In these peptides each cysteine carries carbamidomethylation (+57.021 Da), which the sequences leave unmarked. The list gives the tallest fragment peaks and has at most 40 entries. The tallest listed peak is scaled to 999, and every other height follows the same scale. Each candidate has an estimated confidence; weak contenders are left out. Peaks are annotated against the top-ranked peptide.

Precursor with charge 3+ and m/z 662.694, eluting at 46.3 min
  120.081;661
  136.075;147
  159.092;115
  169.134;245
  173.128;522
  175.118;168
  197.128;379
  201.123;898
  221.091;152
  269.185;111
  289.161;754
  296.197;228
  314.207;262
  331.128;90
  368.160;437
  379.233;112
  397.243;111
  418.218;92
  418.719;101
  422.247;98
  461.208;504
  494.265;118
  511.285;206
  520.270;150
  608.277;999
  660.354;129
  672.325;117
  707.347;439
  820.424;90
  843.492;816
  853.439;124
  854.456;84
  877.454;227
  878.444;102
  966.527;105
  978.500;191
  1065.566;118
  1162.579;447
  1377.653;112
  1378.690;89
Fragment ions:
* 175.12 = y1+
* 289.16 = y2+
* 461.21 = y4+
* 608.28 = y5+
* 707.35 = y6+
* 820.42 = y7+
* 877.45 = y8+
* 978.50 = y9+
* 1162.58 = y11+
* 1377.65 = y13+
* 201.12 = b2+
* 314.21 = b3+
* 296.20 = b3-H2O+
* 173.13 = a2+
* 169.13 = int(PV-CO)
* 197.13 = int(PV)
* 397.24 = int(PVVT)
* 511.29 = int(PVVTN)
* 120.08 = F immonium
Candidate sequences:
* SLIPVVTNPSTGLVFGN[Deamidated]NR - 0.95
Elemental formula: C88H144N24O28
Monoisotopic mass: 1985.0582 Da
Intensity explained: 69%
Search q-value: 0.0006
Residues whose order the peaks leave open: S1-L2, P4-V6, T7-N8, P9-S10, G16-N17

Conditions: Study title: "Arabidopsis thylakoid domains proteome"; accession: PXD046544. Derived from Arabidopsis thaliana. Sample details: strain: Col-0; genotype: wild type; material: thylakoid stroma lamellae fraction. The proteins were cleaved with trypsin. Fragmentation by HCD; spectra measured on Q Exactive.